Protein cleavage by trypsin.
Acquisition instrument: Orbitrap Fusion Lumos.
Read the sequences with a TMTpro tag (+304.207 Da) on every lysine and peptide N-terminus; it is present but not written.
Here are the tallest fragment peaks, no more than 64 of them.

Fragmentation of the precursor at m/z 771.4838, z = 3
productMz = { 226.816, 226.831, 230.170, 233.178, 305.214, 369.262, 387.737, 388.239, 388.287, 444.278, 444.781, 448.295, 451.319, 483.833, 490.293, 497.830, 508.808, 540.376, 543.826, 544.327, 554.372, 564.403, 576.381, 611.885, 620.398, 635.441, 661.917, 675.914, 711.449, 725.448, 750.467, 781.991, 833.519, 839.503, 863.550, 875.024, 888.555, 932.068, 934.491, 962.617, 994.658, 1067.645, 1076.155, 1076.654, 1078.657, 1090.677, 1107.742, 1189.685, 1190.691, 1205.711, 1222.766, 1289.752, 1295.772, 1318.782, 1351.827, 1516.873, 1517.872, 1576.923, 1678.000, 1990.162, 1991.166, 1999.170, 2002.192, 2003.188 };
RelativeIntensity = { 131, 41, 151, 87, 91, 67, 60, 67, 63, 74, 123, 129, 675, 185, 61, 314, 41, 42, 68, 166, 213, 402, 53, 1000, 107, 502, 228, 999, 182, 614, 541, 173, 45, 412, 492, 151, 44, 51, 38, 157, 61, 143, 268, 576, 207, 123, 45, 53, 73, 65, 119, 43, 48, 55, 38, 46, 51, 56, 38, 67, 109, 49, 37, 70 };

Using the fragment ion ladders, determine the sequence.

The precursor ion at m/z 771.4838 carries charge 3+, so its neutral mass is 2311.430 Da.

y ladder from the C-terminus, baseline water + proton = 19.018:
y1 451.319: +432.301 = K(+304.21)
y2 564.403: +113.084 = L/I
y3 635.441: +71.038 = A
y4 750.467: +115.026 = D
y5 863.550: +113.083 = L/I
y6 962.617: +99.067 = V
y7 1090.677: +128.060 = Q
y8 1205.711: +115.034 = D
y9 1318.782: +113.071 = L/I
From the last y ion up to MH+: 993.65 = residues not identified by this step

b ladder (N-terminus first), start = proton (1.007):
b(n) 994.658: +993.651 = residues not identified by this step
b(n) 1107.742: +113.084 = L/I
b(n) 1222.766: +115.024 = D
b(n) 1678.000: +455.234 = residues not identified by this step
Gap from the last b ion to MH+ - H2O: 616.43 = residues not identified by this step

These steps get as far as <993.651>LDQVLDALK, leaving the gaps open. Mass does not tell L from I, so L stands for either.

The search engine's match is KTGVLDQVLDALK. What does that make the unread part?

The gap of 993.651 is (+304.21)-K(+304.21)TGV, calculated 993.647.
Calculated mass 2311.430 Da; observed 2311.430 Da.

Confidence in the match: high
Fragment assignments:
451.319,y1
564.403,y2
635.441,y3
750.467,y4
863.550,y5
962.617,y6
1090.677,y7
1205.711,y8
1318.782,y9
369.262,b1 2+
448.295,b3 2+
994.658,b4
497.830,b4 2+
1107.742,b5
554.372,b5 2+
1222.766,b6
611.885,b6 2+
675.914,b7 2+
725.448,b8 2+
781.991,b9 2+
1678.000,b10
839.503,b10 2+
875.024,b11 2+
305.214,cleaved tag